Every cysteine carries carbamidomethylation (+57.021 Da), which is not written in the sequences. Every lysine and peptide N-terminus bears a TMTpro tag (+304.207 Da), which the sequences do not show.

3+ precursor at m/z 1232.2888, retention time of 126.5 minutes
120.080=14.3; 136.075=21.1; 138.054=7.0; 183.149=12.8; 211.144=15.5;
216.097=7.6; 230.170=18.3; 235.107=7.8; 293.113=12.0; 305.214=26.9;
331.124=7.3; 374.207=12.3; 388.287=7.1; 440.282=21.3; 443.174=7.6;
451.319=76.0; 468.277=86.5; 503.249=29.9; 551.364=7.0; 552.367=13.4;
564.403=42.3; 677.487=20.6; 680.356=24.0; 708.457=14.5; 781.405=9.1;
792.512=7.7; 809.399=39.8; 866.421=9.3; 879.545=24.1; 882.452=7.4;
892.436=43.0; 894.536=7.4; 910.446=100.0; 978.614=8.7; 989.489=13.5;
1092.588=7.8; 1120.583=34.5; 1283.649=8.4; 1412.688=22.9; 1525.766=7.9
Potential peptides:
#1 YPDETPLYEIFSQENLEDNDVSDILK	0.99
Modifications: only the fixed ones | Chemical formula: C153[13C]14H254N32[15N]4O57 | Monoisotopic mass: 3693.8435 Da | Precursor error: +0.3 ppm | Share of listed intensity explained: 87% | Bonds covered: 14 of 25 | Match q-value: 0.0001 | Organism: Mus musculus | Stretches of unproven order: P2-D3, P6-L7, F11-D20
Explained peaks: 910.446 is b5, 468.277 is b1, 451.319 is y1, 892.436 is b5-H2O, 564.403 is y2, 809.399 is b4, 1120.583 is b7, 503.249 is internal PLYE, 305.214 is whole tag, 879.545 is y5, 680.356 is b3, 1412.688 is b9, 136.075 is Y immonium, 677.487 is y3, 211.144 is internal PL, 120.080 is F immonium, 989.489 is b6-H2O, 183.149 is internal PL-CO, 374.207 is internal PLY, 293.113 is internal YE, 781.405 is a4, 978.614 is y6, 1283.649 is b8, 1525.766 is b10, 1092.588 is a7, 235.107 is internal FS, 792.512 is y4, 216.097 is internal SQ, 443.174 is internal PDET, 882.452 is a5

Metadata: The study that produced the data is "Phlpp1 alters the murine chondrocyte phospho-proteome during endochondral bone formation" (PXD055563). In terms of species, the sample is from Mus musculus. Experimental condition: material: chondrocytes; extract: total protein (unenriched); fraction: 07. The proteins had been digested by trypsin. MS/MS acquired on Orbitrap Fusion Lumos.